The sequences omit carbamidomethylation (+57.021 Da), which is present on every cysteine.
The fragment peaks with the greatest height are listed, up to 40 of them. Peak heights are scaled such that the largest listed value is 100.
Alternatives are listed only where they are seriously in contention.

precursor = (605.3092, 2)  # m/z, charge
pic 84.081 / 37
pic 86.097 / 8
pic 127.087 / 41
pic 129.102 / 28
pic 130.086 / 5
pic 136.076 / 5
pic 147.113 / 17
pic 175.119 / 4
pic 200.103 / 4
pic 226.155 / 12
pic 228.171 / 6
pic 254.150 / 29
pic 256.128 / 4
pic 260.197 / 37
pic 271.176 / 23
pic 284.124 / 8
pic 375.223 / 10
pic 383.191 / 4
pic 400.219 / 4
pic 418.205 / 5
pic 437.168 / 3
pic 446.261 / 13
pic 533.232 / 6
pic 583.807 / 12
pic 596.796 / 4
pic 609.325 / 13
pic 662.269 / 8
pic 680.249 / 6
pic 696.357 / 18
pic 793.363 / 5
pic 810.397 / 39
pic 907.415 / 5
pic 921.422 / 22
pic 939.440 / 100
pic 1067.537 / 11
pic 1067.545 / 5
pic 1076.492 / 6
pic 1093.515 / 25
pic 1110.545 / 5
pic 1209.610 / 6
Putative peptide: VK(+43.01)ENSYADIK [0.90]
Modified residues: carbamylation on K2
Chemical formula: C52H84N14O19
Theoretical neutral mass: 1208.6037 Da
Mass error: +0.1 ppm
Share of listed intensity explained: 76%
Bonds covered: 9 of 9
Protein match: Outer membrane porin F (oprF, P13794)
Residues: 251-260
Species: Pseudomonas aeruginosa
Order not shown by the fragments: none
Identified fragments:
pic 84.081 / 37 "imm. K-NH3"
pic 86.097 / 8 "imm. L/I"
pic 127.087 / 41 "none"
pic 129.102 / 28 "y1-H2O"
pic 130.086 / 5 "y1-NH3"
pic 136.076 / 5 "imm. Y"
pic 147.113 / 17 "y1"
pic 175.119 / 4 "none"
pic 200.103 / 4 "none"
pic 226.155 / 12 "none"
pic 228.171 / 6 "none"
pic 254.150 / 29 "b2-NH3"
pic 256.128 / 4 "none"
pic 260.197 / 37 "y2"
pic 271.176 / 23 "b2"
pic 284.124 / 8 "none"
pic 375.223 / 10 "y3"
pic 383.191 / 4 "b3-NH3"
pic 400.219 / 4 "b3"
pic 418.205 / 5 "b7++"
pic 437.168 / 3 "internal SYAD"
pic 446.261 / 13 "y4"
pic 533.232 / 6 "none"
pic 583.807 / 12 "none"
pic 596.796 / 4 "precursor-NH3++"
pic 609.325 / 13 "y5"
pic 662.269 / 8 "none"
pic 680.249 / 6 "none"
pic 696.357 / 18 "y6"
pic 793.363 / 5 "none"
pic 810.397 / 39 "y7"
pic 907.415 / 5 "none"
pic 921.422 / 22 "y8-H2O"
pic 939.440 / 100 "y8"
pic 1067.537 / 11 "none"
pic 1067.545 / 5 "none"
pic 1076.492 / 6 "none"
pic 1093.515 / 25 "y9-NH3"
pic 1110.545 / 5 "y9"
pic 1209.610 / 6 "precursor"

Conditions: The biological source of the sample is Pseudomonas aeruginosa BWHPSA046. Sample details: strain: PAO1; material: total cell lysate; extract: streptavidin enrichment of desthiobiotin-clicked proteins. Protease: trypsin. The data come from Q Exactive Plus. Processing: isotope clusters collapsed and converted to charge 1; other peaks left as measured.